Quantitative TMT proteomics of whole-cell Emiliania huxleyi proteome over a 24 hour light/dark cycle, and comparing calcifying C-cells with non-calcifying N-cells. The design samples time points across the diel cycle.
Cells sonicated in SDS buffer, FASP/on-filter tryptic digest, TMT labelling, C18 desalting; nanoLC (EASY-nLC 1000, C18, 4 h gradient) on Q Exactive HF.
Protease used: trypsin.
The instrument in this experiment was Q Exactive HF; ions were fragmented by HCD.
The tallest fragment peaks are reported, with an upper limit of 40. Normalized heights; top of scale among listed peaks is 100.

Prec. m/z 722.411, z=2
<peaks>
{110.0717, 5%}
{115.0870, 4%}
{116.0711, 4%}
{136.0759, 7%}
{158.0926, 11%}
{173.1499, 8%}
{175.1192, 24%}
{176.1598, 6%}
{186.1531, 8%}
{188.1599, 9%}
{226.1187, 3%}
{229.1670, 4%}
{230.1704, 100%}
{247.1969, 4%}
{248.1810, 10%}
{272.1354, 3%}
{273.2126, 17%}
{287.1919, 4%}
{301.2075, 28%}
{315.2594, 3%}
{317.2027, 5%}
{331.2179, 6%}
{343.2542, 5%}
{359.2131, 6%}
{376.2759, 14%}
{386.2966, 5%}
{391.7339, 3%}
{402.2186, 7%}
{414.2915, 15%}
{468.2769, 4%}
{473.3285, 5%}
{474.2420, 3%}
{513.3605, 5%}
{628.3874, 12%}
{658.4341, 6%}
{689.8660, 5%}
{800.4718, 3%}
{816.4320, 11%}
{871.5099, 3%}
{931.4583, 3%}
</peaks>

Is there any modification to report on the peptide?
Yes. Reportable: a TMT 6/10/11-plex tag on the N-terminus.

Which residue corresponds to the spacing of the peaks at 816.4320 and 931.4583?
With a residue mass of 115.0269, aspartate (D) matches the gap of 115.0263.

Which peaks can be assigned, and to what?
| m/z | ion |
|---|---|
| 175.1192 | y1 +R |
| 474.2420 | y6 |
| 816.4320 | y10 |
| 931.4583 | y11 +D |
| 301.2075 | b1 +(tmt)-A |
| 414.2915 | b2 +L |
| 513.3605 | b3 +V |
| 628.3874 | b4 +D |
| 800.4718 | b6 +AT |
| 871.5099 | b7 +A |
| 158.0926 | y1-17 |
| 272.1354 | y3-17 |
| 273.2126 | a1 |
| 386.2966 | a2 |
| 230.1704 | intact tag |

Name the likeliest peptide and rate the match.
(tmt)-ALVDATAVGGAGGR [0.99]

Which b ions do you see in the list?
b1, b2, b3, b4, b6 and b7.

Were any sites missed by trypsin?
The peptide contains none.

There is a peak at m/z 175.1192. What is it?
The ion y1 accounts for m/z 175.1192: the last residue (R), charge 1+.